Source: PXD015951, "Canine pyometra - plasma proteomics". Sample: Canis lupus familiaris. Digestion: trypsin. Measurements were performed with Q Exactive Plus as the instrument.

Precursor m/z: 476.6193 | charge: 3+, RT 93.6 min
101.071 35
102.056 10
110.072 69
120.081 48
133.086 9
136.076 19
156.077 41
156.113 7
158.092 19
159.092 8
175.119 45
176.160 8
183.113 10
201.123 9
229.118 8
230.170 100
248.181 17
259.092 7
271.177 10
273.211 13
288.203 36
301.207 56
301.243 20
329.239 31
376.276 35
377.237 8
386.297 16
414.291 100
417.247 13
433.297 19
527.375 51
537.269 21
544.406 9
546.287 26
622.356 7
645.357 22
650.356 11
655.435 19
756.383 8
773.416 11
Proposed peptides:
- [TMT6plex]-ALLQQVEELR, 99%
Theoretical neutral mass: 1426.8347 Da
Error: +1.0 ppm
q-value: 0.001
Taxon: Canis lupus
Observed mass: 1426.836 Da
Order taken from the database: none
Assignments:
101.071 35 Q immonium
102.056 10 E immonium
110.072 69 ?
120.081 48 ?
133.086 9 ?
136.076 19 ?
156.077 41 ?
156.113 7 ?
158.092 19 y1-NH3
159.092 8 ?
175.119 45 y1
176.160 8 ?
183.113 10 ?
201.123 9 int. VE-CO
229.118 8 int. VE
230.170 100 tag ion
248.181 17 ?
259.092 7 int. EE
271.177 10 y2-NH3
273.211 13 a1
288.203 36 y2
301.207 56 b1
301.243 20 ?
329.239 31 ?
376.276 35 ?
377.237 8 ?
386.297 16 a2
414.291 100 b2
417.247 13 y3
433.297 19 ?
527.375 51 b3
537.269 21 ?
544.406 9 ?
546.287 26 y4
622.356 7 ?
645.357 22 y5
650.356 11 ?
655.435 19 b4
756.383 8 y6-NH3
773.416 11 y6